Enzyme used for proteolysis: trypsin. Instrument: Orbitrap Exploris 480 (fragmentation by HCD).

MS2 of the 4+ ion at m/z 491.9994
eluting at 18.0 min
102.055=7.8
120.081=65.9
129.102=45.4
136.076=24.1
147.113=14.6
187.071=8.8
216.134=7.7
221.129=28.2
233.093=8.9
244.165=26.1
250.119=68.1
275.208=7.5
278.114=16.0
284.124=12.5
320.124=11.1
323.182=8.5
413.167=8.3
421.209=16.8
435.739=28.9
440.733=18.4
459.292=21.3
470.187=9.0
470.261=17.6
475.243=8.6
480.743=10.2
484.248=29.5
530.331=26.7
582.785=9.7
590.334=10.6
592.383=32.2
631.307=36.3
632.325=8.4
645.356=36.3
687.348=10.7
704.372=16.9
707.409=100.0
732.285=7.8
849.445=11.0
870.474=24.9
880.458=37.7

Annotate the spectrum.
102.055 Imm-E
120.081 Imm-F
129.102 y1-18
147.113 y1
221.129 a2
244.165 y2
284.124 internal PGE
320.124 internal GFD
323.182 y6^2+
413.167 internal PGEE
421.209 y12^3+
459.292 y4
470.187 internal PGEEG
480.743 y9-18^2+
530.331 y5
582.785 y11^2+
590.334 b5
631.307 y12^2+
645.356 y6
687.348 b6-17
704.372 b6
849.445 y8

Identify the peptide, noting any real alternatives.
1. TFKVNNPGEEGFDASKPK: 99%

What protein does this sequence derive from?
Leucine--tRNA ligase (leuS, B2UM29), residues 26 to 43.